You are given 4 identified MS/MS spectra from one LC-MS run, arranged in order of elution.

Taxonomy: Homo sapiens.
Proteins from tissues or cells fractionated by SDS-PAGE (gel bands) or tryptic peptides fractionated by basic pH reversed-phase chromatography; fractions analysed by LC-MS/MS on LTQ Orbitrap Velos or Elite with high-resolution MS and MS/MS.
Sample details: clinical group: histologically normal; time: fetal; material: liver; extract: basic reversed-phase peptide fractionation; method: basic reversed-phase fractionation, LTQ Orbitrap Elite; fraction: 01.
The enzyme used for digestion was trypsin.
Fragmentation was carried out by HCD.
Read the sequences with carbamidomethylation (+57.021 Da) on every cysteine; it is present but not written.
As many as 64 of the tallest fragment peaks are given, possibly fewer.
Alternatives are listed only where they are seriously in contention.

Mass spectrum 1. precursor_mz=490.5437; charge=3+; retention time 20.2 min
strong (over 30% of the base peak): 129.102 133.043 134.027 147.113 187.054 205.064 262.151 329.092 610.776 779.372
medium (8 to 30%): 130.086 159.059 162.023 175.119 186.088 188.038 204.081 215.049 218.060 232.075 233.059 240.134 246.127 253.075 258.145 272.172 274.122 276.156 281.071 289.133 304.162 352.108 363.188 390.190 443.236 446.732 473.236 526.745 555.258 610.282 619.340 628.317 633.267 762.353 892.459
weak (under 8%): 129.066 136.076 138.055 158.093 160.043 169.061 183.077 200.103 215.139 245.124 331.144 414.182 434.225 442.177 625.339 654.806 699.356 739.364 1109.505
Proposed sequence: CAQ[Deamidated]GCICKGASEK 95%; CAQGCICKGASEK picked at isotope +1 5%
Deamidation and a 13C precursor both add about 1 Da.
Theoretical neutral mass: 1468.6109 Da
Intensity explained: 42%
Bonds covered: 11 of 12
Residues the ladder does not order: C1-A2
Annotation, taking the likeliest candidate:
y1-18: 129.102
y7: 779.372
y1: 147.113
y11-18^2: 610.776
a1: 133.043
y6: 619.340
y1-17: 130.086
y10^2: 555.258
y3: 363.188
y8: 892.459
a2: 204.081
y7^2: 390.190
y2-18: 258.145
y5-18: 473.236
y8^2: 446.732
y9^2: 526.745
b2: 232.075
y2: 276.156
y5^2: 246.127
y4: 434.225
y10: 1109.505
internal-GCI: 331.144

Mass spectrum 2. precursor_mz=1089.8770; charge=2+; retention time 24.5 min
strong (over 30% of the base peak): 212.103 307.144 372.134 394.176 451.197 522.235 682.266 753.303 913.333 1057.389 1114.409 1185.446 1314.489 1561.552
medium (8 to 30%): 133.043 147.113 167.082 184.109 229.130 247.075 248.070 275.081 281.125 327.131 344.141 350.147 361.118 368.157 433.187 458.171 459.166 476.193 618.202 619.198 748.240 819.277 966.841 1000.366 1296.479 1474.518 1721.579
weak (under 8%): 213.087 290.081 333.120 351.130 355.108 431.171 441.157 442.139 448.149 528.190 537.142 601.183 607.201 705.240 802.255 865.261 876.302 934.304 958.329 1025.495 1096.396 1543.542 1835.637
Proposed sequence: MDPNCSCEAGGSCACAGSCK 99%
Theoretical neutral mass: 2177.7363 Da
Intensity explained: 85%
Bonds covered: 18 of 19
Residues the ladder does not order: M1-D2
Annotation:
y11: 1114.409
y4: 451.197
internal-PN: 212.103
y12: 1185.446
y5: 522.235
y6: 682.266
internal-PNC: 372.134
y15: 1561.552
y2: 307.144
y7: 753.303
y10: 1057.389
y3: 394.176
y13: 1314.489
y8: 913.333
y9: 1000.366
y14: 1474.518
internal-PNCS: 459.166
internal-PN-28: 184.109
internal-PNCSCE: 748.240
b5: 618.202
y16: 1721.579
imm. C(cam): 133.043
y18^2: 966.841
internal-CS: 248.070
internal-PNCSC: 619.198
internal-NC: 275.081
y13-18: 1296.479
b4: 458.171
b2: 247.075
internal-CEA: 361.118
internal-DPN: 327.131
y4-18: 433.187
y1: 147.113
y11-18: 1096.396
internal-CSCE: 537.142
internal-DP: 213.087
internal-SCEA: 448.149
internal-CE: 290.081
y18-17^2: 958.329
b7: 865.261
y15-18: 1543.542
y17: 1835.637
b6: 705.240

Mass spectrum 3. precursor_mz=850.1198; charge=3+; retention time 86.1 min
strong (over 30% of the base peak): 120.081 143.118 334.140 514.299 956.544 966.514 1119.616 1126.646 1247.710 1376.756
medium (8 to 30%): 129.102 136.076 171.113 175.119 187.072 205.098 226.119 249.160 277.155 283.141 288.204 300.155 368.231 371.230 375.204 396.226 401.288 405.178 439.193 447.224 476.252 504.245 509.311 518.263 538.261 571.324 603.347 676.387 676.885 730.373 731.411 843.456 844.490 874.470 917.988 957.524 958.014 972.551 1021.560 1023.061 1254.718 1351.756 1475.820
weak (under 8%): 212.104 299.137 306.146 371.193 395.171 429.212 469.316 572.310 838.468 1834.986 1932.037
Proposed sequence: AVFGELPSGGGTVEKFQLQSDLLR 99%
Theoretical neutral mass: 2547.3333 Da
Intensity explained: 56%
Bonds covered: 17 of 23
Residues the ladder does not order: A1-V2, F3-G4, G9-T12, S20-D21
Annotation:
y18^2: 966.514
internal-FGE: 334.140
a2: 143.118
y11: 1376.756
imm. F: 120.081
y9: 1119.616
y10: 1247.710
y3: 401.288
y8: 972.551
y17^2: 917.988
y1: 175.119
y7: 844.490
internal-FG: 205.098
b2: 171.113
y6: 731.411
y5: 603.347
b5: 504.245
internal-GEL: 300.155
y19^2: 1023.061
y16^2: 874.470
y12: 1475.820
internal-FGEL: 447.224
internal-GE: 187.072
b4: 375.204
a5: 476.252
y2: 288.204
y17: 1834.986
y18: 1932.037
internal-PSGG: 299.137

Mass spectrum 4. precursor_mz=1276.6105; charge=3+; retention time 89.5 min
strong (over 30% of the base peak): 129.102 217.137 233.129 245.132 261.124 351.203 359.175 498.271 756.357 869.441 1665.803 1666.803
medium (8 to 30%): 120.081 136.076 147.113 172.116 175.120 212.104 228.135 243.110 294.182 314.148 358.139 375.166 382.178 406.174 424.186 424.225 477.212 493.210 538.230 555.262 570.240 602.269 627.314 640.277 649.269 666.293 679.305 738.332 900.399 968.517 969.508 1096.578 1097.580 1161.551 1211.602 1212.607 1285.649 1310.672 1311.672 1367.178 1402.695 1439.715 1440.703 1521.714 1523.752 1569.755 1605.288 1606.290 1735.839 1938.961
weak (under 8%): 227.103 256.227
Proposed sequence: MLNPYYNQAYFLLEEGSKPEEVDQ[Deamidated]VLEEFGFK 99%
Theoretical neutral mass: 3826.7964 Da
Intensity explained: 79%
Bonds covered: 22 of 31
Residues the ladder does not order: M1-L2, P4-Y5, N7-Q8, F11-E15, G16-K18
Annotation:
a2: 217.137
y14: 1666.803
internal-PY-28: 233.129
b2: 245.132
b28^2: 1665.803
b3: 359.175
y1-18: 129.102
y4: 498.271
internal-PY: 261.124
y6: 756.357
y7: 869.441
y3: 351.203
imm. Y: 136.076
y5: 627.314
internal-YNQA: 477.212
internal-NPYY: 538.230
y9: 1097.580
y26^2: 1523.752
y10: 1212.607
internal-NQ: 243.110
internal-LN: 228.135
y23^2: 1367.178
y22^2: 1285.649
y12: 1440.703
y8: 968.517
b5-17: 602.269
y24^2: 1402.695
internal-PYYNQ: 666.293
y17: 1938.961
y2: 294.182
internal-NQA: 314.148
internal-NP: 212.104
y1: 147.113
y11: 1311.672
y27^2: 1605.288
internal-YNQ: 406.174
internal-AYF: 382.178
internal-YFL: 424.225
y13: 1569.755
imm. F: 120.081
y6-18: 738.332
internal-PE: 227.103